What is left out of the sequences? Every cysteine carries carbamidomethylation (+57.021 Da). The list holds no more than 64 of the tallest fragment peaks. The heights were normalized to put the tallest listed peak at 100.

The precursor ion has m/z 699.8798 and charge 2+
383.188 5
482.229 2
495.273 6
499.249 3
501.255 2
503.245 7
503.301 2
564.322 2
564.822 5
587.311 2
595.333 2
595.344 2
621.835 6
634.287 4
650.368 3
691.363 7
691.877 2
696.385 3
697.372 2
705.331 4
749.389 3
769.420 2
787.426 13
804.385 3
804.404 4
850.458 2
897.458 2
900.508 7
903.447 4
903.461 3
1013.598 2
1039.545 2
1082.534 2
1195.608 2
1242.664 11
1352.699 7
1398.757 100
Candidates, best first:
1. GVDNLLHFWLGK, probability 0.99
Mods: none; Precursor mass error: -0.4 ppm; Share of listed intensity explained: 69%; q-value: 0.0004; Neutral mass: 1397.745 Da; Stretches of unproven order: G1-V2, G11-K12
Labelled peaks: 503.301 y_4; 650.368 y_5; 787.426 y_6; 900.508 y_7; 1013.598 y_8; 564.322 y_9++; 1242.664 y_10; 621.835 y_10++; 499.249 b_5; 749.389 b_7; 1082.534 b_9; 1195.608 b_10; 482.229 b_5-NH3; 691.363 prec-NH3++; 1398.757 prec

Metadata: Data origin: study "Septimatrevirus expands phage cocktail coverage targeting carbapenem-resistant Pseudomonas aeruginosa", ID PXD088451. Septimatrevirus and Pbunavirus phages were isolated and characterized for host range against carbapenem-resistant Pseudomonas aeruginosa, cytotoxicity and cocktail stability. Proteomics was used to characterize a purified phage preparation (virion proteins); a single run is deposited. Peptides were produced with trypsin as the protease. Mass spectrometer: timsTOF HT.